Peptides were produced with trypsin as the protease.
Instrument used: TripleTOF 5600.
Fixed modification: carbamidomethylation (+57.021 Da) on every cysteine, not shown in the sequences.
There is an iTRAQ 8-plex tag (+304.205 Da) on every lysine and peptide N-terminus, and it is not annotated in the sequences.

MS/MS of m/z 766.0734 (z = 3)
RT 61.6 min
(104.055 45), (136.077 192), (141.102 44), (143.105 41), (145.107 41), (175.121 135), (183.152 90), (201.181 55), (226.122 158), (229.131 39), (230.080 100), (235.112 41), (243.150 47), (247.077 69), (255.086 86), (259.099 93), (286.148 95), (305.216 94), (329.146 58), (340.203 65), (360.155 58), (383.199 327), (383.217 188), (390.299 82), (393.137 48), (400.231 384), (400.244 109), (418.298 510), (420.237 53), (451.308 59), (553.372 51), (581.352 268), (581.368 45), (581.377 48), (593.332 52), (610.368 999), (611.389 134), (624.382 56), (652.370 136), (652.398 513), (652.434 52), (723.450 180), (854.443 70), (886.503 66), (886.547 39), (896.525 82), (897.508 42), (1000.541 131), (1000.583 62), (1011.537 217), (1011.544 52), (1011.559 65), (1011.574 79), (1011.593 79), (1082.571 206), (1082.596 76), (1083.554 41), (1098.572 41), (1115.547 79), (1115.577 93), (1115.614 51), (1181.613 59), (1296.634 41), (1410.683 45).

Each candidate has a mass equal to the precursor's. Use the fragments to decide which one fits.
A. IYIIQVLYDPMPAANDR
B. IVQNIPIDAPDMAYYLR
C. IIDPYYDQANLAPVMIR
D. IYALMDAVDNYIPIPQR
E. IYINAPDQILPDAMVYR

D
Count the b and y ions that match: 3 for A, 2 for B, 3 for C, 13 for D and 3 for E.

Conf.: 99%
Assignments: immonium M (104.055), immonium Y (136.077), y1 (175.121), int(DN) (230.080), int(MD) (247.077), y2-NH3 (286.148), int(VDN) (329.146), y3-NH3 (383.199), a1 (390.299), y3 (400.231), b1 (418.298), a2 (553.372), b2 (581.368), y5-NH3 (593.332), y5 (610.368), b3 (652.398), y6 (723.450), y7 (886.503), b5 (896.525), y8 (1000.541), b6 (1011.544), b7 (1082.596), y9-NH3 (1098.572), y9 (1115.577)